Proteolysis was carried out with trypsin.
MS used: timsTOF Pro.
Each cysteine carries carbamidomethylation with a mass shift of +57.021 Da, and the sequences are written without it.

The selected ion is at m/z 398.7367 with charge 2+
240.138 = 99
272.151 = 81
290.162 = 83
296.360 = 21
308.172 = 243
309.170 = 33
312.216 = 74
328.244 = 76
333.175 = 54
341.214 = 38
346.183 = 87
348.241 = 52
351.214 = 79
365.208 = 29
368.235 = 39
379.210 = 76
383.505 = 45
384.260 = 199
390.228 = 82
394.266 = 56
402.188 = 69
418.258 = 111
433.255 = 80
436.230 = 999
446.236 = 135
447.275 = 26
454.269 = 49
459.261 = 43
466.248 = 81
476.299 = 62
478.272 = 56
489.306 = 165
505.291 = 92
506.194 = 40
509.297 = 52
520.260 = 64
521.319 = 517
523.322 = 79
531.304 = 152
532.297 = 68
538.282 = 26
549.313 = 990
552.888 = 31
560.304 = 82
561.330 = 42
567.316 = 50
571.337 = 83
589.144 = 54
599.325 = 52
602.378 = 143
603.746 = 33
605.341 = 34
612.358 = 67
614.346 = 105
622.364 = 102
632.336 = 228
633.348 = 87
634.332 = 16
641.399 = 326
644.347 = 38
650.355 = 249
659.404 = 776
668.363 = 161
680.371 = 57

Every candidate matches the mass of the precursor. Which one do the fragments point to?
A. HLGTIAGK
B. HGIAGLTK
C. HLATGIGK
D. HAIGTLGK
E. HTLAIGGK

B, HGIAGLTK. b and y ions matched: 4 for A, 9 for B, 2 for C, 4 for D and 2 for E.

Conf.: secure, 99%
Ions assigned: 290.162 [b3-18], 308.172 [b3], 351.214 [a4], 379.210 [b4], 390.228 [parent-17^2], 418.258 [y4], 436.230 [b5], 489.306 [y5], 521.319 [a6], 531.304 [b6-18], 549.313 [b6], 602.378 [y6], 622.364 [a7], 641.399 [y7-18], 650.355 [b7], 659.404 [y7]